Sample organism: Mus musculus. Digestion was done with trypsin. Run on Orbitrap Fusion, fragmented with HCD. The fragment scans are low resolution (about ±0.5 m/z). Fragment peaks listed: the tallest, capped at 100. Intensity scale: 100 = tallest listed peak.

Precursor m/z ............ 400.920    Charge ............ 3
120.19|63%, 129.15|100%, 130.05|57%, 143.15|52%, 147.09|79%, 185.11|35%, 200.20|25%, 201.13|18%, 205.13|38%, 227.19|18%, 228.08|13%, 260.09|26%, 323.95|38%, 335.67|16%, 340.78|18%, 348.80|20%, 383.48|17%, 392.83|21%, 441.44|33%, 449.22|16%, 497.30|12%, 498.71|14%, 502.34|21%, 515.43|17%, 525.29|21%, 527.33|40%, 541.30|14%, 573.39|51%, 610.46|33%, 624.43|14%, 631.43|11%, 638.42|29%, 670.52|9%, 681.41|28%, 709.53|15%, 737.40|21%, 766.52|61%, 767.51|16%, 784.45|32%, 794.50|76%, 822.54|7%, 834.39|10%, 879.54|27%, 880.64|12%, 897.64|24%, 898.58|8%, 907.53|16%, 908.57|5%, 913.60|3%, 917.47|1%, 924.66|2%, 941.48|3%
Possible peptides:
  FGVISRPAIIK (confident)
Formula: C57H97N15O13
Calculated mass: 1199.7390 Da
Matched intensity: 38%
Backbone bonds with an ion: 7 of 10
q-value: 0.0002
Precursor neutral mass: 1199.738 Da
Order taken from the database: S5-R6, P7-I9
Fragment assignments: 120.19 -> imm. F, 129.15 -> y1-H2O, 147.09 -> y1, 205.13 -> b2, 260.09 -> y2, 392.83 -> y7^2+, 449.22 -> y8^2+, 498.71 -> y9^2+, 527.33 -> y10^2+, 541.30 -> y5, 784.45 -> y7, 879.54 -> y8-H2O, 880.64 -> y8-H2O 13C, 897.64 -> y8, 898.58 -> y8 13C, 913.60 -> a9, 941.48 -> b9